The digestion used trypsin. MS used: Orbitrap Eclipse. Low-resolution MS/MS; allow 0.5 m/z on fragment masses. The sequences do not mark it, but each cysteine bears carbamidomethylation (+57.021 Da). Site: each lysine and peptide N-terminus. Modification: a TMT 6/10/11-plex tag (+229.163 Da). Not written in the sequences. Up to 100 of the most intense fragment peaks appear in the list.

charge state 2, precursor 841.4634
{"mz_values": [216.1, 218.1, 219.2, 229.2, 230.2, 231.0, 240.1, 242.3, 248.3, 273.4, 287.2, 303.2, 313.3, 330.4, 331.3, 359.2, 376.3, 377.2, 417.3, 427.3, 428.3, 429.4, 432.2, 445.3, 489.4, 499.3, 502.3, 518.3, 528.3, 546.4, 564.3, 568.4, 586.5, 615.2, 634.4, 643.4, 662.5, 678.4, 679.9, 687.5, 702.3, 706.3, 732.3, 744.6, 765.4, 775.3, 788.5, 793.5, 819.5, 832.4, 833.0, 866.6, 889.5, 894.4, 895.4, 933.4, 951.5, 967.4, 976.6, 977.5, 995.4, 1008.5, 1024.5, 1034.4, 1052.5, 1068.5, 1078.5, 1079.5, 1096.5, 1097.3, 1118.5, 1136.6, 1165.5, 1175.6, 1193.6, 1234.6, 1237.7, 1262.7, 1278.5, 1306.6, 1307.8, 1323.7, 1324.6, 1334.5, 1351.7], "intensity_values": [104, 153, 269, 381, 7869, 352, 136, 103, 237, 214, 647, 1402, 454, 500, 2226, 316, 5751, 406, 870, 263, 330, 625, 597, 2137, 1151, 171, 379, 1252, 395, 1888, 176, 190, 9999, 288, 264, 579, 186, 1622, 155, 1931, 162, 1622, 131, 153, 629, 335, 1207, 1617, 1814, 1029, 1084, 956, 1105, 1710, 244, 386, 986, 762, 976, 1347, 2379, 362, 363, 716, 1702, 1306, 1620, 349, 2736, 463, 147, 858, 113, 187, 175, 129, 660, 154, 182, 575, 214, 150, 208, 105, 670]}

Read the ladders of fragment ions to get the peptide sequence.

Precursor (2+) at m/z 841.4634: neutral mass 1680.912 Da.

y ions in order from the C-terminus, measured from water plus a proton (19.018):
y1 376.3: +357.3 = K(+229.16)
y2 489.4: +113.1 = L/I
y3 586.5: +97.1 = P
y4 687.5: +101.0 = T
y5 788.5: +101.0 = T
y6 889.5: +101.0 = T
y7 976.6: +87.1 = S
y8 1136.6: +160.0 = C(+57.02)
y9 1237.7: +101.1 = T
y10 1351.7: +114.0 = N
Delta (MH+ - last y): 330.2 = T with the terminal +229.16

Start at 1.007 (a proton) and follow the b series from the N-terminus:
b1 331.3: +330.3 = T with the terminal +229.16
b2 445.3: +114.0 = N
b3 546.4: +101.1 = T
b4 706.3: +159.9 = C(+57.02)
b5 793.5: +87.2 = S
b6 894.4: +100.9 = T
b7 995.4: +101.0 = T
b8 1096.5: +101.1 = T
b9 1193.6: +97.1 = P
b10 1306.6: +113.0 = L/I
Step from the final b ion to the whole peptide (MH+ - H2O): 357.3 = K(+229.16)

TNTCSTTTPLK matches; calculated mass 1680.912 Da. The ladders do not distinguish L from I.

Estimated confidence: confident, 99%
Fragment assignments: 303.2 a1, 331.3 b1, 359.2 y1-17, 376.3 y1, 377.2 y1 M+1, 417.3 a2, 427.3 b2-18, 428.3 b2-17, 445.3 b2, 489.4 y2, 518.3 a3, 528.3 b3-18, 546.4 b3, 586.5 y3, 678.4 a4, 687.5 y4, 706.3 b4, 765.4 a5, 788.5 y5, 793.5 b5, 832.4 p-18^2, 889.5 y6, 894.4 b6, 895.4 b6 M+1, 967.4 a7, 976.6 y7, 977.5 b7-18, 995.4 b7, 1078.5 b8-18, 1096.5 b8, 1136.6 y8, 1175.6 b9-18, 1193.6 b9, 1237.7 y9, 1306.6 b10, 1351.7 y10